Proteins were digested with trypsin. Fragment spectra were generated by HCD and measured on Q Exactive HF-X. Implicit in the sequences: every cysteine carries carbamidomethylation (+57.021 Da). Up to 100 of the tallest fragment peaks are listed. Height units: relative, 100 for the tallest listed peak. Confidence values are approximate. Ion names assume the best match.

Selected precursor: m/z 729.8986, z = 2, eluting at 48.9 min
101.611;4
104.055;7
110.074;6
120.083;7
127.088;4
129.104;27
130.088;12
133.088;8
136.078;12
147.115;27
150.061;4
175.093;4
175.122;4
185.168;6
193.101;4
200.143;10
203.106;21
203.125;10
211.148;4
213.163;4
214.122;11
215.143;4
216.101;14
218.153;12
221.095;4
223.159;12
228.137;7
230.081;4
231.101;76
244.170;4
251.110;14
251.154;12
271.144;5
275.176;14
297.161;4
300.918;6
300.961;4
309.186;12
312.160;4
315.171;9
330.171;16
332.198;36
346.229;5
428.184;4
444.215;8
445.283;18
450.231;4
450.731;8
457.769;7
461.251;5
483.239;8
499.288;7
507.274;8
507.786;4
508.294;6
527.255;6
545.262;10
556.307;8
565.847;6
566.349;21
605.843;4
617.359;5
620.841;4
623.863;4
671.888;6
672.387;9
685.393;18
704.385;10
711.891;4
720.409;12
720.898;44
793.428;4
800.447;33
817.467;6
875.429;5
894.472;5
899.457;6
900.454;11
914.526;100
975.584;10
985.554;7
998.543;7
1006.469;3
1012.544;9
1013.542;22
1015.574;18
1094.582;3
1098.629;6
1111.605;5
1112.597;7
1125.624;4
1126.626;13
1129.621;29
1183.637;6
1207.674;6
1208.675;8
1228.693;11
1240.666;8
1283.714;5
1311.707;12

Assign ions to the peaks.
104.055,Imm-M
150.061,y1
203.106,a2
231.101,b2
251.110,y2
297.161,int. VNT-18
312.160,b3-18
315.171,int. VNT
330.171,b3
444.215,b4
457.769,y8^2
461.251,y4
499.288,y9-18^2
508.294,y9^2
527.255,b5-18
545.262,b5
556.307,y10-18^2
605.843,y11-18^2
617.359,y5
704.385,y6
800.447,y7-17
817.467,y7
914.526,y8
998.543,b9
1015.574,y9
1111.605,y10-18
1112.597,y10-17
1129.621,y10
1208.675,b11
1228.693,y11

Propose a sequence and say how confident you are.
* TEVNTPLSRPITM (confidence 99%)

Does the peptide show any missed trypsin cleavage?
Zero missed sites.

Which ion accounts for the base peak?
Assignment for m/z 914.526: y8, i.e. the last 8 residues (PLSRPITM), charge 1+.